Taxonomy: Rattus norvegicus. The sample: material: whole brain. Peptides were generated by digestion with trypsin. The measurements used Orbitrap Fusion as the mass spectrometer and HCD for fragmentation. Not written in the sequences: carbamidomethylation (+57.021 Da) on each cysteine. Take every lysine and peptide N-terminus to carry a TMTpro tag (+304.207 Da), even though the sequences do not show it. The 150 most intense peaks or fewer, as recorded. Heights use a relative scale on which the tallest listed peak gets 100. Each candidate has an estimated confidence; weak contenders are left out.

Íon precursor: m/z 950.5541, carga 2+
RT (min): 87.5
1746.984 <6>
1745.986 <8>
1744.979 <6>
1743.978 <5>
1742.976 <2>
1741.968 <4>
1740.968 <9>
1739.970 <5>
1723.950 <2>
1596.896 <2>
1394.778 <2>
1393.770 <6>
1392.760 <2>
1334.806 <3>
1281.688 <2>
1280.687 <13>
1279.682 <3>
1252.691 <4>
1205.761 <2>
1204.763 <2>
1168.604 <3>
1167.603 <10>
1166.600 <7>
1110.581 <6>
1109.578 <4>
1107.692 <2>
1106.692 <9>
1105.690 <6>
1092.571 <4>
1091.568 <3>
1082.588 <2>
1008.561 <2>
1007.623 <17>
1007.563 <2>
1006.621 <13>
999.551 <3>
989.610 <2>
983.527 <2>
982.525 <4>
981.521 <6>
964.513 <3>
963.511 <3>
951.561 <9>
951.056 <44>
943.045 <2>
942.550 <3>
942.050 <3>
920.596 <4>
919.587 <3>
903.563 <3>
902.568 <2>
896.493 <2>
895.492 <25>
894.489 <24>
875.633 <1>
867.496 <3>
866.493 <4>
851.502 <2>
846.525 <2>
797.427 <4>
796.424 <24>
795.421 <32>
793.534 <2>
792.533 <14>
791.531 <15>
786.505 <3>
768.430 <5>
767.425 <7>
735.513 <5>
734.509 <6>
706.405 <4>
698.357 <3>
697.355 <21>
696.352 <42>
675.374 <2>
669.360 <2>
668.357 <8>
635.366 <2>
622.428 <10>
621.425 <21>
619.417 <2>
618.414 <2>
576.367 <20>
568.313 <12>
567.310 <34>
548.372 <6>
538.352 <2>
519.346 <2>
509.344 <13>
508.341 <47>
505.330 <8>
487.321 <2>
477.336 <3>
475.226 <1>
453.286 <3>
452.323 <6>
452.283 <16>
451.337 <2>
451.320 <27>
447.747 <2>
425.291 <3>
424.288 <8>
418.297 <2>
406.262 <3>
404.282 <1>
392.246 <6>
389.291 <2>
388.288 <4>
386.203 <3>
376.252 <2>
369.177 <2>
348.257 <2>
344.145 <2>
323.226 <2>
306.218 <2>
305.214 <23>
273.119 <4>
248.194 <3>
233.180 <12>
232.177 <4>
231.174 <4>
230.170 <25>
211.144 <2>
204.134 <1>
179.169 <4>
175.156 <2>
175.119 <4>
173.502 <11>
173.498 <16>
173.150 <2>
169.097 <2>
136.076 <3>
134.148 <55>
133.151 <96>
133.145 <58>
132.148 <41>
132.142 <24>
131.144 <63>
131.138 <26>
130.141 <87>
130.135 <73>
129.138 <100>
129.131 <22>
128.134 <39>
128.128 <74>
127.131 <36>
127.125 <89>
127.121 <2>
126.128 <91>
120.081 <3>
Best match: FDEVVSQGLLGK
Confidence in the match: high, 99%
Close rivals: none close
Modified residues: only the fixed ones
Theoretical neutral mass: 1899.0963 Da
Bond coverage: 11 of 11
Source protein: Delphilin (Grid2ip, A0A8I6A1R4)
Organism: Rattus norvegicus
Precursor neutral mass: 1899.094 Da
Fragment annotation: 451.320 y1, 508.341 y2, 621.425 y3, 734.509 y4, 791.531 y5, 919.587 y6, 1006.621 y7, 1105.690 y8, 1204.763 y9, 452.283 b1, 567.310 b2, 696.352 b3, 795.421 b4, 894.489 b5, 981.521 b6, 1109.578 b7, 1166.600 b8, 1279.682 b9, 1392.760 b10, 902.568 y6-NH3, 963.511 b6-H2O, 1091.568 b7-H2O, 424.288 a1, 668.357 a3, 767.425 a4, 866.493 a5, 942.050 precursor-NH3^2, 273.119 SQG internal, 344.145 DEV internal, 386.203 SQGL internal, 120.081 Imm-F, 305.214 whole tag, 126.128 reporter, 127.121 reporter, 127.125 reporter, 127.131 reporter, 128.128 reporter, 128.134 reporter, 129.131 reporter, 129.138 reporter, 130.135 reporter, 130.141 reporter, 131.138 reporter, 131.144 reporter, 132.142 reporter, 132.148 reporter, 133.145 reporter, 133.151 reporter, 134.148 reporter, 306.218 whole tag isotope, 425.291 a1 isotope, 452.323 y1 isotope, 453.286 b1 isotope, 509.344 y2 isotope, 568.313 b2 isotope, 622.428 y3 isotope, 669.360 a3 isotope, 697.355 b3 isotope, 698.357 b3 2nd isotope, 735.513 y4 isotope, 768.430 a4 isotope, 792.533 y5 isotope, 793.534 y5 2nd isotope, 796.424 b4 isotope, 797.427 b4 2nd isotope, 867.496 a5 isotope, 895.492 b5 isotope, 896.493 b5 2nd isotope, 942.550 precursor-NH3^2 isotope, 943.045 precursor-NH3^2 2nd isotope, 982.525 b6 isotope, 983.527 b6 2nd isotope, 1092.571 b7-H2O isotope, 1167.603 b8 isotope, 1168.604 b8 2nd isotope, 1205.761 y9 isotope